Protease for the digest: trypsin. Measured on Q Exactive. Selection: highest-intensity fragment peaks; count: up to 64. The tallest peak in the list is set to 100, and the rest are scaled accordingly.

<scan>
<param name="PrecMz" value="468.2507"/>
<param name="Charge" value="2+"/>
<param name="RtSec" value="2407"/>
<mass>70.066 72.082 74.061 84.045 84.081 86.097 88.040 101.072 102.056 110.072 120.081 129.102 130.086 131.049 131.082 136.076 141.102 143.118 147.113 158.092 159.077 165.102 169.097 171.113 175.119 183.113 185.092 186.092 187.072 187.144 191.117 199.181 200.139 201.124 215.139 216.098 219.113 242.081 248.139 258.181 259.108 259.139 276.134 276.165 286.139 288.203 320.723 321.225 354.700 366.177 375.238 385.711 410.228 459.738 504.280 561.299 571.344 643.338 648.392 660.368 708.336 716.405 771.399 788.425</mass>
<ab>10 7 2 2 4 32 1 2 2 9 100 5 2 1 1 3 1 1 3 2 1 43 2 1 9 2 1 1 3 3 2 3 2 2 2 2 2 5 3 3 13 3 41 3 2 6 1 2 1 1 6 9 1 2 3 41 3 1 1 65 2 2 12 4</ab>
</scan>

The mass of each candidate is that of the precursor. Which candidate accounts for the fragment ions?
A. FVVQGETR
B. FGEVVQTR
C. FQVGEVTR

Candidate C, FQVGEVTR. The number of matched b and y ions is 3 for A, 3 for B and 8 for C.

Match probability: 99%
Annotation:
mz,ion
72.082,V immonium
74.061,T immonium
84.045,E-H2O immonium
101.072,Q immonium
102.056,E immonium
120.081,F immonium
158.092,y1-NH3
159.077,internal GE-CO
175.119,y1
183.113,internal VT-H2O
187.072,internal GE
201.124,internal VT
248.139,a2
259.108,b2-NH3
259.139,y2-NH3
276.134,b2
276.165,y2
286.139,internal VGE
375.238,y3
385.711,y7-H2O(2+)
459.738,parent-NH3(2+)
504.280,y4
561.299,y5
643.338,y6-NH3
660.368,y6
771.399,y7-NH3
788.425,y7